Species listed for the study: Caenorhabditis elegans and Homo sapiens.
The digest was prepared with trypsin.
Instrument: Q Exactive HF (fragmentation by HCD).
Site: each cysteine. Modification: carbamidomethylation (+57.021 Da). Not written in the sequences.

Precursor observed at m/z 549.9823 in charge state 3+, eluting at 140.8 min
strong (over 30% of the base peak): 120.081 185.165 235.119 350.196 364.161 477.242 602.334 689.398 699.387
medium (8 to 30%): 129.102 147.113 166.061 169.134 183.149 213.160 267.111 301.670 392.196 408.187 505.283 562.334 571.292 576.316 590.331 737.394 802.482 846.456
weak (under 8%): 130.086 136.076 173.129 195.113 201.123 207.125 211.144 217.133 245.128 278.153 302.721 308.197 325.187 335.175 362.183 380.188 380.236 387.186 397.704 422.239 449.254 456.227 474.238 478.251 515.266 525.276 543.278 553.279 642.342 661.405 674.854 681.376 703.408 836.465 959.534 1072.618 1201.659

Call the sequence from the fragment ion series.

Precursor at m/z 549.9823 and 3+, hence neutral mass 1646.925 Da.

y ladder as read from the C-terminus, with water plus a proton (19.018) as the base:
y1 147.113: +128.095 = K
y2 278.153: +131.040 = M
y3 335.175: +57.022 = G
y4 392.196: +57.021 = G
y5 505.283: +113.087 = L/I
y6 602.334: +97.051 = P
y7 699.387: +97.053 = P
y8 846.456: +147.069 = F
y9 959.534: +113.078 = L/I
y10 1072.618: +113.084 = L/I
y11 1201.659: +129.041 = E
End of the y ladder to MH+: 446.27 = residues left unassigned

b ladder from the N-terminus, baseline proton = 1.007:
b2 213.160: +212.153 = a gap that could be L/I + V
b 576.316: +363.156 = residues left unassigned
b 689.398: +113.082 = L/I
b 802.482: +113.084 = L/I

From b 213.160, y 1201.659 and the neutral mass: 234.12 = a gap that could be H + P

The steps fix [212.153][234.12]ELLFPPLGGMK, where a mass stands for residues that they leave open. Mass does not tell L from I, so L stands for either.

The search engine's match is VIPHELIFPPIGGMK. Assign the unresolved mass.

Gap 212.153 -> VI (212.152)
Gap 234.12 -> PH (234.112)
Whole peptide: calculated 1646.922 Da, measured 1646.925.

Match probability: 99%
Annotation: 147.113: y1 +K | 278.153: y2 +M | 335.175: y3 +G | 392.196: y4 +G | 505.283: y5 +I | 602.334: y6 +P | 301.670: y6^2+ | 699.387: y7 +P | 350.196: y7^2+ | 846.456: y8 +F | 959.534: y9 +I | 1072.618: y10 +L | 1201.659: y11 +E | 213.160: b2 +VI | 576.316: b5 +PHE | 689.398: b6 +L | 802.482: b7 +I | 129.102: y1-18 | 130.086: y1-17 | 185.165: a2 | 661.405: a6 | 183.149: IP-28 internal | 195.113: PP internal | 207.125: PH-28 internal | 211.144: IP internal | 217.133: FP-28 internal | 235.119: PH internal | 245.128: FP internal | 267.111: HE internal | 308.197: PPI internal | 325.187: PIGG internal | 364.161: PHE internal | 422.239: PPIGG internal | 456.227: PIGGM internal | 477.242: IPHE internal | 553.279: PPIGGM internal | 590.331: PHELI internal | 737.394: PHELIF internal | 120.081: imm(F)